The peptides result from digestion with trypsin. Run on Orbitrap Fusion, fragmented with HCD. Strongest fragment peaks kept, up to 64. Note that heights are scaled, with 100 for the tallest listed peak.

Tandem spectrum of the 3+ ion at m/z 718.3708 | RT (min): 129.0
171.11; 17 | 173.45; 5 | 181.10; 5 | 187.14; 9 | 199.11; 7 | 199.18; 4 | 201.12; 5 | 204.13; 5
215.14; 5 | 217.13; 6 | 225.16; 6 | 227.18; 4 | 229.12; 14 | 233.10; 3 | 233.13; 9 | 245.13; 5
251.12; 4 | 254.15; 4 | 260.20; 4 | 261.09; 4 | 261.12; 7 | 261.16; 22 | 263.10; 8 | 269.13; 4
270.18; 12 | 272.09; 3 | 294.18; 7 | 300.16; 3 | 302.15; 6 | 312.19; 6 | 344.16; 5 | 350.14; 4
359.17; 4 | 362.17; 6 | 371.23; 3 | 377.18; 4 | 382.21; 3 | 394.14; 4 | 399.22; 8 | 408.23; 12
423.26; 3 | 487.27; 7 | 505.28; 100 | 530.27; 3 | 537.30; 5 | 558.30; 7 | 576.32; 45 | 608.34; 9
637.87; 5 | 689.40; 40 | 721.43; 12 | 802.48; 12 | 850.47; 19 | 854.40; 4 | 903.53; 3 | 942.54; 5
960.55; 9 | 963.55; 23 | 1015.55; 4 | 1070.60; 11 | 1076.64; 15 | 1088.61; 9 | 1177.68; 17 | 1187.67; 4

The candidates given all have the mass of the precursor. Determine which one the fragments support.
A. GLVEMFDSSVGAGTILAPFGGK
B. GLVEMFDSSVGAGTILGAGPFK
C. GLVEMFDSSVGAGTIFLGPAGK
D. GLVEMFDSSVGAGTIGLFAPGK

It's A: GLVEMFDSSVGAGTILAPFGGK.

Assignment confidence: 99%
Ion assignments:
- 171.11: b2
- 187.14: internal TI-CO
- 199.18: internal IL-CO
- 201.12: internal VE-CO
- 204.13: y2
- 215.14: internal TI
- 217.13: internal PF-CO
- 227.18: internal IL
- 229.12: internal VE
- 233.10: internal EM-CO
- 245.13: internal PF
- 261.09: internal EM
- 261.16: y3
- 263.10: internal FD
- 270.18: b3
- 302.15: internal PFG
- 350.14: internal FDS
- 359.17: internal PFGG
- 371.23: a4
- 394.14: internal MFD
- 399.22: b4
- 408.23: y4
- 505.28: y5
- 530.27: b5
- 576.32: y6
- 689.40: y7
- 802.48: y8
- 903.53: y9
- 942.54: y10-H2O
- 960.55: y10
- 1070.60: y12-H2O
- 1088.61: y12